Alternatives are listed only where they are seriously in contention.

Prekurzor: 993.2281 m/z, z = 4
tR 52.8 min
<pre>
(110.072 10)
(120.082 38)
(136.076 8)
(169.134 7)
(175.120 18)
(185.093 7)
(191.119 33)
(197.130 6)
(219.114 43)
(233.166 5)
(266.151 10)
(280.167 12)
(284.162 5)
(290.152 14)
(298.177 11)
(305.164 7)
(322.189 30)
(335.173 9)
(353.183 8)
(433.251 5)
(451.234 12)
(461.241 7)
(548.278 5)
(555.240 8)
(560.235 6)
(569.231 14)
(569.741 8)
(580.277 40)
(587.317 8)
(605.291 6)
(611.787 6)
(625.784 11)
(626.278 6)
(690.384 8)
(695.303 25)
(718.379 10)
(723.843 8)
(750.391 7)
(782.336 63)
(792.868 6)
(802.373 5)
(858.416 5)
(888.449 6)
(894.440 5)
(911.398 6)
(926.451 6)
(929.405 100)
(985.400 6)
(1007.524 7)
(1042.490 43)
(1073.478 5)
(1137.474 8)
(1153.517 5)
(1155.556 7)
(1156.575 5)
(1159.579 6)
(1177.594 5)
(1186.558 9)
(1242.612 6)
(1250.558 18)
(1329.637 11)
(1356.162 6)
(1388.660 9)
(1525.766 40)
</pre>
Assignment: AFAPSLYSGLSTPPASYSM(ox)YSHLPVSSLLFSDEEFR (secure)
Mods: oxidation on M19; Formula: C182H265N41O57S; Monoisotopic mass: 3968.8819 Da; Intensity explained: 75%; Bond coverage: 18 of 35; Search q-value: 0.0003; Source protein: B-cell lymphoma 6 protein (BCL6, P41182); Location: 179-214; Observed mass: 3968.883 Da; Residues the ladder does not order: A1-F2, P4-L6, S8-G9, S11-S21, H22-L23, P24-V25, S27-L28
Assignments: Imm-H 110.07 | Imm-F 120.08 | Imm-Y 136.08 | internal-PV-CO 169.13 | y1 175.12 | internal-PS 185.09 | a2 191.12 | internal-PV 197.13 | b2 219.11 | internal-PPA 266.15 | internal-PSL-H2O 280.17 | internal-PVS 284.16 | b3 290.15 | internal-PSL 298.18 | y2-NH3 305.16 | y2 322.19 | internal-PPAS 353.18 | y3 451.23 | internal-PSLY 461.24 | internal-PSLYS 548.28 | y4 580.28 | b6 587.32 | y5 695.30 | b7 750.39 | y6 782.34 | y15(2+) 888.45 | b9 894.44 | y7-H2O 911.40 | y7 929.41 | b10 1007.52 | y8 1042.49 | b12-H2O 1177.59 | y10 1242.61 | y11 1329.64 | y13 1525.77

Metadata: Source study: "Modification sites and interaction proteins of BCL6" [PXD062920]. Sample: Homo sapiens. Conditions of this sample: material: BCL6 immunocomplex gel band; extract: BCL6 immunoprecipitation, in-gel trypsin digest; treatment: bait: BCL6. Proteolytic enzyme: trypsin. Which instrument and fragmentation? Orbitrap Fusion Lumos and HCD.